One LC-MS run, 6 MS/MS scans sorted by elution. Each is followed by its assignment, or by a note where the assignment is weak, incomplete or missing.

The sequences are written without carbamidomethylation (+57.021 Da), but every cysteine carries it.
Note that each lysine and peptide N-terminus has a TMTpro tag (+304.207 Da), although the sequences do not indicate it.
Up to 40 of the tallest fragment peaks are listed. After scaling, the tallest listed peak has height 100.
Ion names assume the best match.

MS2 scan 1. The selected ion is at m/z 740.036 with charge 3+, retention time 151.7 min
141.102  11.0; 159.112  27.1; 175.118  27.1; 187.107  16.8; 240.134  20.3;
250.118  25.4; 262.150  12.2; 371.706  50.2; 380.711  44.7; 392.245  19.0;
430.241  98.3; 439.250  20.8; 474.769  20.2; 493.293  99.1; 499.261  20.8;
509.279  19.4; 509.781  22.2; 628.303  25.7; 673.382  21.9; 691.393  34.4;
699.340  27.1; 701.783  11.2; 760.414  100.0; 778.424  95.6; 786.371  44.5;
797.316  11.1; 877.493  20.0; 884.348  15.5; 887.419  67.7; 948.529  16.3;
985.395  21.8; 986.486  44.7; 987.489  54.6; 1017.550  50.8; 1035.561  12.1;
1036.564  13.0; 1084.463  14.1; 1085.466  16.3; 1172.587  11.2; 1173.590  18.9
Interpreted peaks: 175.12 y1 +R, 262.15 y2 +S, 430.24 y4 +PA, 797.32 y7 +AES(+79.97), 884.35 y8 +S, 985.40 y9 +T, 1084.46 y10 +V, 392.25 b1 +S, 493.29 b2 +T, 691.39 b4 +PT, 778.42 b5 +S, 877.49 b6 +V, 948.53 b7 +A, 1035.56 b8 +S, 499.26 y5-98, 628.30 y6-98, 699.34 y7-98, 786.37 y8-98, 887.42 y9-98, 986.49 y10-98, 1172.59 y12-98, 673.38 b4-18, 760.41 b5-18, 1017.55 b8-18, 159.11 int. SV-28, 187.11 int. SV, 987.49 y10-98+i, 1036.56 b8+i, 1085.47 y10+i
ID: STPTSVASVVTSAES(+79.97)PASR
Est. probability: 0.99

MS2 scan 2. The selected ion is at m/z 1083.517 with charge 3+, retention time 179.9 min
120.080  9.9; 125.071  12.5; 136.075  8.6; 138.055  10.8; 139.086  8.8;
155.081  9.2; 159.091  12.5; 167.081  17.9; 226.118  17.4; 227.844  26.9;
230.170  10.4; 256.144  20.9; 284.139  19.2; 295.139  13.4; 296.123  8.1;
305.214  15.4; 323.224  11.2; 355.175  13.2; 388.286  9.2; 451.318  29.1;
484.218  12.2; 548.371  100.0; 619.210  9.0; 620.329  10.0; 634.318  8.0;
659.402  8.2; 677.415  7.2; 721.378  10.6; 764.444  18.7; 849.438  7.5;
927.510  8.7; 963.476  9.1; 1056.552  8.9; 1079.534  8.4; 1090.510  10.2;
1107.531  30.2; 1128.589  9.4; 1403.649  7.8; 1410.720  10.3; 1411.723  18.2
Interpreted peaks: 451.32 y1 +K, 548.37 y2 +P, 677.42 y3 +E, 764.44 y4 +S, 927.51 y5 +Y, 1056.55 y6 +E, 1410.72 y9 +PWA, 620.33 b3 +NNS, 721.38 b4 +T, 849.44 b5 +Q, 963.48 b6 +N, 1107.53 b8 +GS, 659.40 y3-18, 1090.51 b8-17, 1079.53 a8, 226.12 int. PQ, 256.14 int. PW-28, 284.14 int. PW, 355.18 int. PWA, 484.22 int. PWAE, 619.21 int. PES(+79.97)PQ, 136.08 imm. Y, 159.09 imm. W, 305.21 cleaved tag
ID: NNSTQNGSPES(+79.97)PQLPWAEYSEPK
Est. probability: 0.98

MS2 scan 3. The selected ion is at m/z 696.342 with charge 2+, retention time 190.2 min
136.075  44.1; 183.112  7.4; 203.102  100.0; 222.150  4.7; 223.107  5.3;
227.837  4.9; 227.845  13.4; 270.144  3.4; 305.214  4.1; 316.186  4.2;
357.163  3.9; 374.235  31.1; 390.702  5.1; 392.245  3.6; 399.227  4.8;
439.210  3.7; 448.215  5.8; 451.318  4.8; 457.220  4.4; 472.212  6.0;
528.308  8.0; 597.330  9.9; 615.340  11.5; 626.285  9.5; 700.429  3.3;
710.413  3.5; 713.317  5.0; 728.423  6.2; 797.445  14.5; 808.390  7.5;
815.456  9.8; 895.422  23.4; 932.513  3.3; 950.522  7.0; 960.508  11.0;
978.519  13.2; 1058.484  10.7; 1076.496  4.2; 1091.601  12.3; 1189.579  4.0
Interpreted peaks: 203.10 y2 +PS, 316.19 y3 +L, 472.21 b1 +S(+79.97), 626.29 b3 +PG, 713.32 b4 +S, 1076.50 b7 +ISY, 1189.58 b8 +L, 528.31 b3-98, 615.34 b4-98, 728.42 b5-98, 808.39 b5-18, 815.46 b6-98, 895.42 b6-18, 978.52 b7-98, 1058.48 b7-18, 1091.60 b8-98, 136.08 imm. Y, 305.21 cleaved tag
ID: S(+79.97)PGSISYLPS
Est. probability: 0.99

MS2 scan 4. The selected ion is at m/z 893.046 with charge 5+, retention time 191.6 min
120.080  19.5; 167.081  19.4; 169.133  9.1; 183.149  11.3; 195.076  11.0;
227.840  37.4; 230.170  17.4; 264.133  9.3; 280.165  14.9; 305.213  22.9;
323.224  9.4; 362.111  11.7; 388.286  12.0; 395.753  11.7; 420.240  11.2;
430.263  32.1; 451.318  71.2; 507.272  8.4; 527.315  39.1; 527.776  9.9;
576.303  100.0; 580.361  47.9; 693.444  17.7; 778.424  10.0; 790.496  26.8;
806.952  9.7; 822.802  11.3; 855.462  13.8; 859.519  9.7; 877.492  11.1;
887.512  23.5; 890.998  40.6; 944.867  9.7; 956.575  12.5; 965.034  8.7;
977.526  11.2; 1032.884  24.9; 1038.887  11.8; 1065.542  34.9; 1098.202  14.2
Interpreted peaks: 451.32 y1 +K, 580.36 y2 +E, 693.44 y3 +L, 790.50 y4 +P, 395.75 y4(2+), 527.78 y6(2+) +PS(+79.97), 576.30 y7(2+) +P, 420.24 b1 +D, 507.27 b2 +S, 778.42 b5 +ISA, 877.49 b6 +V, 806.95 b10(2+), 859.52 y5-98, 430.26 y5-98(2+), 956.58 y6-98, 527.32 y7-98(2+), 891.00 b12-98(2+), 362.11 int. PPS(+79.97), 305.21 cleaved tag
ID: DSISAVSSEKVS(+79.97)PSKS(+79.97)PSLS(+79.97)PSPPS(+79.97)PLEK
Est. probability: 0.40
Competing matches: DSISAVSSEKVS(+79.97)PSKS(+79.97)PSLSPS(+79.97)PPS(+79.97)PLEK (0.20); DSISAVSSEKVS(+79.97)PS(+79.97)KSPSLS(+79.97)PSPPS(+79.97)PLEK (0.05); DSISAVSSEKVS(+79.97)PSKS(+79.97)PS(+79.97)LSPSPPS(+79.97)PLEK (0.05); another sequence or form (0.30)

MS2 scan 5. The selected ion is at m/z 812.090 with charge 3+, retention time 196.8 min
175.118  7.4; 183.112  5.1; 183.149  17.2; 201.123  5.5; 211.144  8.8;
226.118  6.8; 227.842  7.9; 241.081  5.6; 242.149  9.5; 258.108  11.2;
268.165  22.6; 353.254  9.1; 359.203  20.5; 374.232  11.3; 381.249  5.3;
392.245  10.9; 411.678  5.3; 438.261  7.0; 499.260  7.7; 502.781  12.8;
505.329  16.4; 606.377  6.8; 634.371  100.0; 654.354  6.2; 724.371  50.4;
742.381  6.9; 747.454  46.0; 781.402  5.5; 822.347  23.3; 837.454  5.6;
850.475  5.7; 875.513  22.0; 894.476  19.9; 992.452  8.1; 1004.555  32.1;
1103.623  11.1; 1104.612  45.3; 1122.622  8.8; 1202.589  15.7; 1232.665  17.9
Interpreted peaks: 175.12 y1 +R, 359.20 y3 +PS, 822.35 y7, 411.68 y7(2+), 992.45 y9 +GL, 1202.59 y11 +PL, 392.25 b1 +S, 505.33 b2 +L, 634.37 b3 +E, 747.45 b4 +L, 875.51 b5 +Q, 1004.56 b6 +E, 1103.62 b7 +V, 1232.67 b8 +E, 499.26 y5-98, 724.37 y7-98, 837.45 y8-98, 894.48 y9-98, 1104.61 y11-98, 606.38 a3, 183.15 int. PL-28, 211.14 int. PL, 226.12 int. PQ, 242.15 int. LQ, 258.11 int. QE, 268.17 int. PLG, 381.25 int. PLGL
ID: SLELQEVEPLGLPQAS(+79.97)PSR
Est. probability: 0.99

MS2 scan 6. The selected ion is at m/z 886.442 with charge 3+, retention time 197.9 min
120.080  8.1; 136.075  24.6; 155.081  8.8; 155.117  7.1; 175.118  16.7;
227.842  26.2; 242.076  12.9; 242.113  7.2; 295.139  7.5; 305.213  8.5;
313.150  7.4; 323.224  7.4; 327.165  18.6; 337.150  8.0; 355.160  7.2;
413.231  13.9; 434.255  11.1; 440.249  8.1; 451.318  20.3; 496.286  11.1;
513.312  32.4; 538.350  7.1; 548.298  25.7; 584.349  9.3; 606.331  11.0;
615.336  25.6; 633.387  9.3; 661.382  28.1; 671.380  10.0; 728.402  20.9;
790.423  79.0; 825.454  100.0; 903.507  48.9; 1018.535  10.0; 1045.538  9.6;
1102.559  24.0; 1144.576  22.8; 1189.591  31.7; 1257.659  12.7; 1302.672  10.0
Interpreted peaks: 175.12 y1 +R, 513.31 y4 +PLQ, 584.35 y5 +A, 671.38 y6 +S, 728.40 y7 +G, 825.45 y8 +P, 413.23 y8(2+), 1045.54 y10 +GY, 1102.56 y11 +G, 1189.59 y12 +S, 1302.67 y13 +L, 434.26 b1 +E, 548.30 b2 +N, 661.38 b3 +L, 790.42 b4 +E, 903.51 b5 +L, 1018.54 b6 +N(+0.98), 496.29 y4-17, 1144.58 b8-98, 1257.66 b9-98, 633.39 a3, 155.08 int. PG, 242.11 int. PGS, 313.15 int. PGSA, 136.08 imm. Y, 305.21 cleaved tag
ID: ENLELN(+0.98)GS(+79.97)ILSGGYPGSAPLQR
Est. probability: 0.90

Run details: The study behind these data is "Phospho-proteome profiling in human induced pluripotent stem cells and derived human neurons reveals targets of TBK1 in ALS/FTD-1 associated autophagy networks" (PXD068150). Sample species: Homo sapiens. Sample details: method: TMTpro 18-plex, Orbitrap HCD MS2. Digestion: trypsin. Tandem mass spectra were obtained by HCD.